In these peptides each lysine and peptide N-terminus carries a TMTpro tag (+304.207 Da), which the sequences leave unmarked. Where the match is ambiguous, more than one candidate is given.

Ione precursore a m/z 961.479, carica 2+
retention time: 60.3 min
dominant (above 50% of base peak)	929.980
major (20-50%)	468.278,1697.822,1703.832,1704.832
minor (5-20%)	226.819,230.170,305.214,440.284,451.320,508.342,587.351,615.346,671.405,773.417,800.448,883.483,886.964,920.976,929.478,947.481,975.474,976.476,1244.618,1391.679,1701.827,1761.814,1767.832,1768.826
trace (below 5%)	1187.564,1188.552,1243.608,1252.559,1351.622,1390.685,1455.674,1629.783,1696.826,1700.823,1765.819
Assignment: YFGTSDM(+15.99)EYGK [almost certain]
Calculated monoisotopic mass: 1920.9425 Da
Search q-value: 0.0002
Measured neutral mass: 1920.943 Da
Stretches of unproven order: G3-T4, S5-D6
Peak assignments: whole tag (305.21); a1 (440.28); y1 (451.32); b1 (468.28); y2 (508.34); a2 (587.35); b2 (615.35); y3 (671.41); b4 (773.42); y4 (800.45); y5-CH4SO (883.48); y5-H2O (929.48); y5 (947.48); b6 (975.47); b6 iso1 (976.48); y9-CH4SO (1243.61); y9-CH4SO iso1 (1244.62); y10-CH4SO (1390.69)

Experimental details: Peptides were produced with trypsin as the protease. Spectrometer: Orbitrap Fusion Lumos.